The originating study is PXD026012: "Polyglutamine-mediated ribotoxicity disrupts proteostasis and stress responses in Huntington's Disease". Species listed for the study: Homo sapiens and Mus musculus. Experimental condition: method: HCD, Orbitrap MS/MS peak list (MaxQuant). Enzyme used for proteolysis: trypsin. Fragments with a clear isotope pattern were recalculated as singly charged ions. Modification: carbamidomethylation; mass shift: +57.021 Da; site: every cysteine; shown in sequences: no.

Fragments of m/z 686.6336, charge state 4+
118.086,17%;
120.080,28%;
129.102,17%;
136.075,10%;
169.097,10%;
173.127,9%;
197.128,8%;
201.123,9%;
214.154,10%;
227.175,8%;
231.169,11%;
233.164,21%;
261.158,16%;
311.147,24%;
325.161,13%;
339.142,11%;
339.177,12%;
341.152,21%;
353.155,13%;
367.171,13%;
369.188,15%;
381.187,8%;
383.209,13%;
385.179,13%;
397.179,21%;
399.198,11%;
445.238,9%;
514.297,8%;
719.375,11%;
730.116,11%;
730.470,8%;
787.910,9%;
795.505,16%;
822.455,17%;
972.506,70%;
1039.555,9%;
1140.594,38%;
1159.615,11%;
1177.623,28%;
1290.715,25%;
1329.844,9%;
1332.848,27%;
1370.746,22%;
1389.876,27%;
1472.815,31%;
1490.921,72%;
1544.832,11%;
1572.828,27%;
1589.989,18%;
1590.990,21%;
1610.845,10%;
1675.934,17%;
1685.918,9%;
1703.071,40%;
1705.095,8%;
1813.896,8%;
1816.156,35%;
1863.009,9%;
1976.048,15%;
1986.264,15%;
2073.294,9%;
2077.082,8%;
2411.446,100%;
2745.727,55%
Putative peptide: NKHAAQELATLLLSLPAPASVQQQSK, probability 0.60; alternatively another sequence or form, probability 0.40
Neutral mass: 2742.505 Da
Assigned peaks:
972.51	y9
1140.59	y11
1472.82	b14-H2O
1177.62	b11
1290.72	b12
129.10	y1-H2O
1159.62	b11-H2O
381.19	b7-H2O^2